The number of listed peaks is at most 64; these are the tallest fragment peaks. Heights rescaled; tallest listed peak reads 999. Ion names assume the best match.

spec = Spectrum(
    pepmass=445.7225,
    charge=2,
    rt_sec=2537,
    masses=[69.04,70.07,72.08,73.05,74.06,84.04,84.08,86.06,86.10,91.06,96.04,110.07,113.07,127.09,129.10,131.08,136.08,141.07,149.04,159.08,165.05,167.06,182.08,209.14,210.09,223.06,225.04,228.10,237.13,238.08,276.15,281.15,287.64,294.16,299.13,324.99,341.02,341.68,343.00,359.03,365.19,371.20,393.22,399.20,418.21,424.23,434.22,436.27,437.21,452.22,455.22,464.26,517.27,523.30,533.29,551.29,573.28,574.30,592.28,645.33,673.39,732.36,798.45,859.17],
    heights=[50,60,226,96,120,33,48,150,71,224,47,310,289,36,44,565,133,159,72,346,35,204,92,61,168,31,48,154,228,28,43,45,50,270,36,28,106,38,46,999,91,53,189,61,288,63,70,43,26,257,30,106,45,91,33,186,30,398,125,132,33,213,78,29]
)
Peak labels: [(182.08, "y(1) +Y"), (281.15, "y(2) +V"), (418.21, "y(3) +H"), (517.27, "y(4) +V"), (574.30, "y(5) +G"), (645.33, "y(6) +A"), (732.36, "y(7) +S"), (159.08, "b(2) +GT"), (141.07, "b(2)-H2O"), (228.10, "b(3)-H2O"), (299.13, "b(4)-H2O"), (455.22, "b(6)-H2O"), (592.28, "b(7)-H2O"), (131.08, "a(2)"), (437.21, "prec-NH3²⁺"), (294.16, "int GVH"), (393.22, "int GVHV"), (72.08, "Imm-V"), (74.06, "Imm-T"), (110.07, "Imm-H"), (136.08, "Imm-Y")]
Top hit: GTSAGVHVY, 0.99
Modifications: none; Elemental formula: C39H59N11O13; Precursor error: +1.2 ppm; Bond coverage: 7 of 8; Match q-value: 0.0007; Organism: Homo sapiens; Observed mass: 889.430 Da; Order not shown by the fragments: G1-T2

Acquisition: The sample analysed here came from Homo sapiens. Sample conditions: extract: MHC class I immunoprecipitated peptides. Proteolytic digestion was not part of the sample preparation. Source instrument: orbitrap.